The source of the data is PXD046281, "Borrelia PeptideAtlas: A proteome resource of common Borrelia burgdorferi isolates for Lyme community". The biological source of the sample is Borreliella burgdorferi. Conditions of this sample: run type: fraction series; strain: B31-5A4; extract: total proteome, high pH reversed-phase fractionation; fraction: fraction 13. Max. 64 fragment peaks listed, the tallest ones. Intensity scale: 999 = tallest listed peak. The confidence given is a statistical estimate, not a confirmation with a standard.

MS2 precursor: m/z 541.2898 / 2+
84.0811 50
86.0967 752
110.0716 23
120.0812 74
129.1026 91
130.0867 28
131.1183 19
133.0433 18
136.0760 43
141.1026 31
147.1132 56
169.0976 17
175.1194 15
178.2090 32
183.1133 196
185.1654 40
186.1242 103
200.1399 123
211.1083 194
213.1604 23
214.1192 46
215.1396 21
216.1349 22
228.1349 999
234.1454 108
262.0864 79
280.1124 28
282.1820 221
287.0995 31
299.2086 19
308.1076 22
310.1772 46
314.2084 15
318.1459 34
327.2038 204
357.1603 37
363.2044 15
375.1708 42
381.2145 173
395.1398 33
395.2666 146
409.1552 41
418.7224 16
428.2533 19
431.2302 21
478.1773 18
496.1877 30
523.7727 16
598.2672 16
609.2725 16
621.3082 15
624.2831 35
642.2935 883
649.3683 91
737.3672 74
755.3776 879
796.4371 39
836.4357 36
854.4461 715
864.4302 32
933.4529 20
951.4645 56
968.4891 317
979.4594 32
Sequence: LNVLTC[Carbamidomethyl]FSK
P(correct): 0.99
Mods: carbamidomethylation on C6; Chemical formula: C48H80N12O14S; Calculated mass: 1080.5638 Da; Bond coverage: 7 of 8; Observed mass: 1080.565 Da; Order not shown by the fragments: T5-C6
Annotation: 84.0811 imm(K-NH3), 86.0967 imm(L/I), 120.0812 imm(F), 129.1026 y1-H2O, 130.0867 y1-NH3, 133.0433 imm(C(cam)), 147.1132 y1, 185.1654 internal VL-CO, 186.1242 internal NV-CO, 200.1399 a2, 211.1083 b2-NH3, 213.1604 internal VL, 214.1192 internal NV, 215.1396 internal LT, 216.1349 y2-H2O, 228.1349 b2, 234.1454 y2, 262.0864 internal TC[Carbamidomethyl], 280.1124 internal C[Carbamidomethyl]F-CO, 299.2086 a3, 308.1076 internal C[Carbamidomethyl]F, 310.1772 b3-NH3, 314.2084 internal VLT, 327.2038 b3, 357.1603 internal LTC[Carbamidomethyl]-H2O, 363.2044 y3-H2O, 375.1708 internal LTC[Carbamidomethyl], 381.2145 y3, 395.1398 internal C[Carbamidomethyl]FS, 409.1552 internal TC[Carbamidomethyl]F, 418.7224 y7-H2O^2, 428.2533 internal NVLT, 496.1877 internal TC[Carbamidomethyl]FS, 624.2831 y5-H2O, 642.2935 y5, 737.3672 y6-H2O, 755.3776 y6, 836.4357 y7-H2O, 854.4461 y7, 951.4645 y8-NH3, 968.4891 y8